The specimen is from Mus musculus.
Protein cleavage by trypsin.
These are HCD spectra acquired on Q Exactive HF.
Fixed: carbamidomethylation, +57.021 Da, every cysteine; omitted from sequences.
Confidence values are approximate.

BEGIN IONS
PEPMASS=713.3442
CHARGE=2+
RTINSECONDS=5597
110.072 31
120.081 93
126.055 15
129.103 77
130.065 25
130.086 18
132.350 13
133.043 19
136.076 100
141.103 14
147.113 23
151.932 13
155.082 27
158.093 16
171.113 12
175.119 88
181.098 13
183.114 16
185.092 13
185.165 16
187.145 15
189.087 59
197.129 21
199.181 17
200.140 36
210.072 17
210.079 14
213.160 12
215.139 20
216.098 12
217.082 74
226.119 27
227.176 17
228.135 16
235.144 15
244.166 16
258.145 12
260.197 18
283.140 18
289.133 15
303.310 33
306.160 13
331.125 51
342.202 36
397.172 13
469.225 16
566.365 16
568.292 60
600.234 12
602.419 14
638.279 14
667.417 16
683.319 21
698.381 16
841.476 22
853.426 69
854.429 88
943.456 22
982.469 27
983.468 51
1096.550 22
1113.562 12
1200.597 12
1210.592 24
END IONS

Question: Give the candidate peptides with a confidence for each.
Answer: SENLEGLDVYMR
ID confidence: 90%

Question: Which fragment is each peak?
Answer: [(136.08, "imm(Y)"), (158.09, "y1-17"), (175.12, "y1"), (189.09, "a2"), (217.08, "b2"), (289.13, "y2-17"), (306.16, "y2"), (331.13, "b3"), (469.23, "y3"), (568.29, "y4"), (683.32, "y5"), (853.43, "y7"), (982.47, "y8")]

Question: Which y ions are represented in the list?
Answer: y1, y2, y3, y4, y5, y7 and y8.

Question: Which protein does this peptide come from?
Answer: Protein SAAL1 (Saal1, Q9D2C2), residues 258 to 269.

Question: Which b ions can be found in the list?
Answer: b2 and b3.